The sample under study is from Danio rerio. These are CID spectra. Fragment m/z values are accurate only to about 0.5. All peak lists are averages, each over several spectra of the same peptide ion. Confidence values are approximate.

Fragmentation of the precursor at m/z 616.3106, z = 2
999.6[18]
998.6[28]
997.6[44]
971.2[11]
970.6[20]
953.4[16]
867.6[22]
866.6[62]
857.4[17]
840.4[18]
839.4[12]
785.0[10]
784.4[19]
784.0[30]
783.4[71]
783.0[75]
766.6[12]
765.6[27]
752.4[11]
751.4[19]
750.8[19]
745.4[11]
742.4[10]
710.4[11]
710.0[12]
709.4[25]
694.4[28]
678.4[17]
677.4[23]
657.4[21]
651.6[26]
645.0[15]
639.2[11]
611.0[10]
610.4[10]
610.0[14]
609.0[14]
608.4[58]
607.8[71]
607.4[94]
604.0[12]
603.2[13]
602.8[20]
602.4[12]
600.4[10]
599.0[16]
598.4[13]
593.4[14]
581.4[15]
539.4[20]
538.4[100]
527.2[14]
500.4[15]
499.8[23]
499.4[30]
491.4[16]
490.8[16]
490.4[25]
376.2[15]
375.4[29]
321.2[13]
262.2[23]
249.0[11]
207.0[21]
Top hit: AYMTNLYLSR (confident, 99%)
Modified residues: none; Molecular formula: C55H86N14O16S; Matched intensity: 40%; Stretches of unproven order: A1-Y2, S9-R10
Interpreted peaks:
999.6[18] <none>
998.6[28] <y(8) iso1>
997.6[44] <y(8)>
971.2[11] <none>
970.6[20] <b(8)>
953.4[16] <none>
867.6[22] <y(7) iso1>
866.6[62] <y(7)>
857.4[17] <none>
840.4[18] <none>
839.4[12] <b(7)-H2O>
785.0[10] <none>
784.4[19] <none>
784.0[30] <none>
783.4[71] <none>
783.0[75] <none>
766.6[12] <y(6) iso1>
765.6[27] <y(6)>
752.4[11] <none>
751.4[19] <none>
750.8[19] <none>
745.4[11] <none>
742.4[10] <none>
710.4[11] <none>
710.0[12] <none>
709.4[25] <none>
694.4[28] <b(6)>
678.4[17] <none>
677.4[23] <b(6)-NH3>
657.4[21] <none>
651.6[26] <y(5)>
645.0[15] <none>
639.2[11] <none>
611.0[10] <none>
610.4[10] <none>
610.0[14] <none>
609.0[14] <none>
608.4[58] <none>
607.8[71] <none>
607.4[94] <precursor-H2O(2+)>
604.0[12] <none>
603.2[13] <none>
602.8[20] <none>
602.4[12] <none>
600.4[10] <none>
599.0[16] <none>
598.4[13] <none>
593.4[14] <none>
581.4[15] <b(5)>
539.4[20] <y(4) iso1>
538.4[100] <y(4)>
527.2[14] <none>
500.4[15] <none>
499.8[23] <none>
499.4[30] <y(8)(2+)>
491.4[16] <none>
490.8[16] <none>
490.4[25] <none>
376.2[15] <none>
375.4[29] <y(3)>
321.2[13] <none>
262.2[23] <y(2)>
249.0[11] <none>
207.0[21] <none>